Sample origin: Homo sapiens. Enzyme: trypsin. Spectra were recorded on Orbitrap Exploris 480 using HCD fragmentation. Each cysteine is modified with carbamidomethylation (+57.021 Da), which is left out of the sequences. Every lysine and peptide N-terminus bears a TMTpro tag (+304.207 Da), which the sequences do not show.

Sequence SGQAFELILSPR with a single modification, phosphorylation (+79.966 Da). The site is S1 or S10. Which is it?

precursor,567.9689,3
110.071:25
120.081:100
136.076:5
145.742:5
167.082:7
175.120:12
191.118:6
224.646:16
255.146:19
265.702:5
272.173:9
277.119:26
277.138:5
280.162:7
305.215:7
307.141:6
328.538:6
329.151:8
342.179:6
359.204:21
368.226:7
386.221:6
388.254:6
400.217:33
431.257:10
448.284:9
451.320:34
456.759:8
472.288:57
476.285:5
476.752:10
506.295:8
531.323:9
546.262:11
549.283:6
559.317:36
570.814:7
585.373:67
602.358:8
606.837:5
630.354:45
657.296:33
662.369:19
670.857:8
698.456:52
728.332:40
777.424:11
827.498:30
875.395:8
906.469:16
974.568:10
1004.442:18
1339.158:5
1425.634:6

The fragment evidence, y4 at 472.288, y5 at 585.373 and y6 at 698.456, agrees with S1 but not with S10. It sits on S1: S(ph)GQAFELILSPR.

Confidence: 0.99
Matched peaks: 120.081 imm. F, 175.120 y1, 255.146 y2-NH3, 272.173 y2, 277.119 internal FE, 305.215 intact tag, 342.179 y3-NH3, 359.204 y3, 431.257 b2-H3PO4, 472.288 y4, 559.317 b3-H3PO4, 585.373 y5, 606.837 y11-H2O++, 630.354 b4-H3PO4, 657.296 b3, 698.456 y6, 728.332 b4, 777.424 b5-H3PO4, 827.498 y7, 875.395 b5, 906.469 b6-H3PO4, 974.568 y8, 1004.442 b6